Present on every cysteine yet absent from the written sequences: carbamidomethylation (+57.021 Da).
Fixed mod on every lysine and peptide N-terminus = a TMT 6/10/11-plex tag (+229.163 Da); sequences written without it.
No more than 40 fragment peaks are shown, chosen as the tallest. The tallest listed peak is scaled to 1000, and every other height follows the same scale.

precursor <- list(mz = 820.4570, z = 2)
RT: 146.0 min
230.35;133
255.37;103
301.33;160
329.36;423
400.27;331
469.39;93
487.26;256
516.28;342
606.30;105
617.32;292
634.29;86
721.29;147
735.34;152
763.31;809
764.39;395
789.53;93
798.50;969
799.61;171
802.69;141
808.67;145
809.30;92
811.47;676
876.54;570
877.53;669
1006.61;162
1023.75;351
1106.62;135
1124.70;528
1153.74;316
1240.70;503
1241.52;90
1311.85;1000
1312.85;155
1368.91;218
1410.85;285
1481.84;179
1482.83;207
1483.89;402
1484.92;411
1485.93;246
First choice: VASFELFTPFPR (0.99)
PTMs: only the fixed ones
Theoretical neutral mass: 1638.8973 Da
Precursor mass error: +1.3 ppm
Intensity explained: 67%
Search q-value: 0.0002
Source protein: NSFL1 cofactor p47 (PAPYR_1054, A0ABQ8UTG2)
Taxon: Paratrimastix pyriformis
Precursor neutral mass: 1638.899 Da
Fragment assignments:
m/z 516.28: y4
m/z 617.32: y5
m/z 877.53: y7
m/z 1006.61: y8
m/z 1153.74: y9
m/z 1240.70: y10
m/z 1311.85: y11
m/z 329.36: b1
m/z 400.27: b2
m/z 487.26: b3
m/z 634.29: b4
m/z 763.31: b5
m/z 876.54: b6
m/z 1023.75: b7
m/z 1124.70: b8
m/z 1368.91: b10
m/z 469.39: b3-H2O
m/z 1106.62: b8-H2O
m/z 301.33: a1
m/z 606.30: a4
m/z 735.34: a5
m/z 811.47: precursor-H2O++
m/z 1241.52: y10 iso1
m/z 1312.85: y11 iso1

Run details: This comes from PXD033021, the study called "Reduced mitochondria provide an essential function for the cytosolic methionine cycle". In terms of species, the sample is from Paratrimastix pyriformis. Conditions of this sample: material: cells; tmt channels: differential centrifugation subcellular fractions (LOPIT). Protein cleavage by trypsin. Which instrument and fragmentation? Orbitrap Fusion and CID. Expect fragment mass errors of up to 0.5 m/z.